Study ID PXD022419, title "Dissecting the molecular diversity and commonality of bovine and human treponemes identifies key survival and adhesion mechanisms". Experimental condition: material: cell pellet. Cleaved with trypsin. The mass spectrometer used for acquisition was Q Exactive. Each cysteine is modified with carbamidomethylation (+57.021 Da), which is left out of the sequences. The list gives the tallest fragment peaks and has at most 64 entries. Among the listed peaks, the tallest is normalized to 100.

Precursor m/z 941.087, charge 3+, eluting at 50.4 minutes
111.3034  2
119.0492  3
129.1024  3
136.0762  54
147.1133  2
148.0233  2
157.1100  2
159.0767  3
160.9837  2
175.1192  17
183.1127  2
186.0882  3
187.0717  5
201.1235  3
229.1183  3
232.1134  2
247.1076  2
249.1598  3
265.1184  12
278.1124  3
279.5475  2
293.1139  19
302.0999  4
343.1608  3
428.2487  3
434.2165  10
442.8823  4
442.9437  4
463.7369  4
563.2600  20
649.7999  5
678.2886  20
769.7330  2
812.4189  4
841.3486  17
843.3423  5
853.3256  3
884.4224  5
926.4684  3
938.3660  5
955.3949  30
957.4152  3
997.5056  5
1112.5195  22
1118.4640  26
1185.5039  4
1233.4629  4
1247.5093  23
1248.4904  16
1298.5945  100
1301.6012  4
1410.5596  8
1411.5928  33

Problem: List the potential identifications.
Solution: LDNIRAENADADIYEYNYDECVR [0.99]

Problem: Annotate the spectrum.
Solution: 136.0762 Y immonium, 157.1100 y1-H2O, 159.0767 internal AD-CO, 175.1192 y1, 186.0882 internal NA, 187.0717 internal AD, 201.1235 a2, 229.1183 b2, 265.1184 internal YE-CO, 278.1124 internal YN, 293.1139 internal YE, 302.0999 internal DAD, 343.1608 b3, 434.2165 y3, 463.7369 b8 2+, 563.2600 y4, 649.7999 b12 2+, 678.2886 y5, 812.4189 b7, 841.3486 y6, 926.4684 b8, 938.3660 y7-NH3, 955.3949 y7, 997.5056 b9, 1112.5195 b10, 1118.4640 y8, 1185.5039 b20-H2O 2+, 1247.5093 y9, 1298.5945 b12, 1410.5596 y10

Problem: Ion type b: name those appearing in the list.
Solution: b2, b3, b7, b8, b9, b10 and b12.

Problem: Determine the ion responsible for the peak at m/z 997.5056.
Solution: The signal at m/z 997.5056 corresponds to b9, namely the first 9 residues (LDNIRAENA), charge 1+.

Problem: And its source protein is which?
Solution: Diaminopropionate ammonia-lyase (ygeX, A0A0B7GRS5, Treponema phagedenis), residues 152 to 174.

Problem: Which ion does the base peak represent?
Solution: For m/z 1298.5945, the assignment is b12: the first 12 residues (LDNIRAENADAD), charge 1+.